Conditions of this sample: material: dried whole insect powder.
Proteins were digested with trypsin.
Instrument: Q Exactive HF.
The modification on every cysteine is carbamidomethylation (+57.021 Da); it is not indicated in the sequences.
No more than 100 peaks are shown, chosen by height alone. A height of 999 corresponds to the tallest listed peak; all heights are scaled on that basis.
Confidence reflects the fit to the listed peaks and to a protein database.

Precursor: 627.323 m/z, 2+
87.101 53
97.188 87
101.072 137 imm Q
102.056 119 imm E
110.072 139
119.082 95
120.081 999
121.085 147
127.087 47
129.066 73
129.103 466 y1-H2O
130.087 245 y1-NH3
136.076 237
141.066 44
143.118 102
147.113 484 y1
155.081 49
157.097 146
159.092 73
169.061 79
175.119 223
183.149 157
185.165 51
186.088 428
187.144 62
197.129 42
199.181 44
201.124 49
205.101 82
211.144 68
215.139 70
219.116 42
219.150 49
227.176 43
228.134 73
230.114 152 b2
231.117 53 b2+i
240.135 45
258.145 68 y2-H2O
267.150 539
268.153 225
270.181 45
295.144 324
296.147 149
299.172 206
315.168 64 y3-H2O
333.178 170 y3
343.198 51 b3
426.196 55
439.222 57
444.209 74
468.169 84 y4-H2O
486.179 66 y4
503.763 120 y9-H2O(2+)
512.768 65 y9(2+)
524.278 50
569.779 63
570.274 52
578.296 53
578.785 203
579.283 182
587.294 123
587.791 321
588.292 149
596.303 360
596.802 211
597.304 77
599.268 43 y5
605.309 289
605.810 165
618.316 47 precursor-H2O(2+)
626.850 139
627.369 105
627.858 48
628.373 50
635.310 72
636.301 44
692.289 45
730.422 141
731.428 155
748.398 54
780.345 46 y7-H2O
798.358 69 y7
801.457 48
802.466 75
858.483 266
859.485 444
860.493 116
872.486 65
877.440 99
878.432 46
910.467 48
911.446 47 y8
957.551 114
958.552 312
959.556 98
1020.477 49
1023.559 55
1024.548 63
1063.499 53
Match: TQLLAQLEGEK with an aluminium ion in place of three protons (+23.958 Da); the site is not settled
Conf.: strong
Neutral mass: 1252.631 Da